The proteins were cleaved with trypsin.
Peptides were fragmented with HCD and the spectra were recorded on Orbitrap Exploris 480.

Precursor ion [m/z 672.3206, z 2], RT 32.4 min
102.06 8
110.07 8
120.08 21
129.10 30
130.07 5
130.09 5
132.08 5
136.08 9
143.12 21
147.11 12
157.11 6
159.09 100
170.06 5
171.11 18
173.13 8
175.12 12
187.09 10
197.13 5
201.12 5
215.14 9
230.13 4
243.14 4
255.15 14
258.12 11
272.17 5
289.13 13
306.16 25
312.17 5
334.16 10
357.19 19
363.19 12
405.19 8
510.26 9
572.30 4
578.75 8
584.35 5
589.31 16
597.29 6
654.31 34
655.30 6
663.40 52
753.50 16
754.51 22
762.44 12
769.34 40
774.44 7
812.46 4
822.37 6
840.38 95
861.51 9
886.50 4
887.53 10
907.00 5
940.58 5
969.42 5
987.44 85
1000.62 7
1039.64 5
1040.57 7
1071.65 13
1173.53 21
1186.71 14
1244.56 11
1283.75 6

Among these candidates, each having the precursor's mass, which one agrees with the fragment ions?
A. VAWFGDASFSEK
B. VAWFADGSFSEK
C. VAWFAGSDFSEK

Answer B: VAWFADGSFSEK. Per candidate, the matched b and y ions number 10 for A, 12 for B and 10 for C.

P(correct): 0.99
Ion assignments:
y1	147.11
y3	363.19
y4	510.26
y5	597.29
y6	654.31
y7	769.34
y8	840.38
y9	987.44
y10	1173.53
y11	1244.56
b2	171.11
b3	357.19
y1-H2O	129.10
y1-NH3	130.09
y8-H2O	822.37
y10-NH3++	578.75
a2	143.12
int. AW-CO	230.13
int. AW	258.12
int. WF-CO	306.16
int. WF	334.16
int. AWF	405.19
immonium E	102.06
immonium F	120.08
immonium W	159.09